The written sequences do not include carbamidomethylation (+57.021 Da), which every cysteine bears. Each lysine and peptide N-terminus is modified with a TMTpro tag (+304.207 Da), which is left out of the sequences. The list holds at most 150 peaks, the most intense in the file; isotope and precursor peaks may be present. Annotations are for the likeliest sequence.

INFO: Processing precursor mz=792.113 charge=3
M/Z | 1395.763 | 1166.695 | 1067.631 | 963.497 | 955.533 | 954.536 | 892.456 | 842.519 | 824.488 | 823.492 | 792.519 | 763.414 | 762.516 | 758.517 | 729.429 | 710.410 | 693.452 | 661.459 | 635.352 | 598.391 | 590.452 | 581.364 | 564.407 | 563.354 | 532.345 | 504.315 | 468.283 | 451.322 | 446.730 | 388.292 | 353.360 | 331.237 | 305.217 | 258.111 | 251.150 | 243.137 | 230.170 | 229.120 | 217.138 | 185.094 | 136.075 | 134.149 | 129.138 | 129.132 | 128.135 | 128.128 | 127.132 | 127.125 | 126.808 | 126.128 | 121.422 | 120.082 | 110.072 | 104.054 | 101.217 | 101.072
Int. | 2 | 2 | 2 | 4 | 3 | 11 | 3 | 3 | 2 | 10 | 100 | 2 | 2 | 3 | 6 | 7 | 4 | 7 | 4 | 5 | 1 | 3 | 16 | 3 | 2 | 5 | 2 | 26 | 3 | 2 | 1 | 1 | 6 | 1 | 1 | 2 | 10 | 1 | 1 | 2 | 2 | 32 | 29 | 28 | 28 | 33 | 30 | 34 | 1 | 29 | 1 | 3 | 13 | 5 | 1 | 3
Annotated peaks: 451.322 [y1 +K], 598.391 [y2 +F], 729.429 [y3 +M], 842.519 [y4 +L], 468.283 [b1 +Y], 581.364 [b2 +I], 710.410 [b3 +E], 823.492 [b4 +L], 954.536 [b5 +M], 1067.631 [b6 +I], 1166.695 [b7 +V], 1395.763 [b9 +ND], 563.354 [b2-18], 243.137 [int(IE)], 251.150 [int(HL)], 104.054 [immonium M], 110.072 [immonium H], 120.082 [immonium F], 136.075 [immonium Y], 305.217 [whole tag], 126.128 [tag reporter], 127.125 [tag reporter], 127.132 [tag reporter], 128.128 [tag reporter], 128.135 [tag reporter], 129.132 [tag reporter], 129.138 [tag reporter], 134.149 [tag reporter], 824.488 [b4 13C], 955.533 [b5 13C]
Candidate sequences:
  YIELMIVNDHLMFK, almost certain, 99%
PTMs: only the fixed ones | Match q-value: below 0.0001 | Protein: Disintegrin and metalloproteinase domain-containing protein 22 (Adam22, Q9R1V6) | Protein positions: 238-251 | Stretches of unproven order: N8-D9

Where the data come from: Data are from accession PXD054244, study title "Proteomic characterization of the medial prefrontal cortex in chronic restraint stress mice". Derived from Mus musculus. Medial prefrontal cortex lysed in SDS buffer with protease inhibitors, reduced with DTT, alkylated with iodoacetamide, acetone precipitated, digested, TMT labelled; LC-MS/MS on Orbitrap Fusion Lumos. Conditions of this sample: material: medial prefrontal cortex. For digestion, trypsin was used. Which instrument? Orbitrap Fusion Lumos.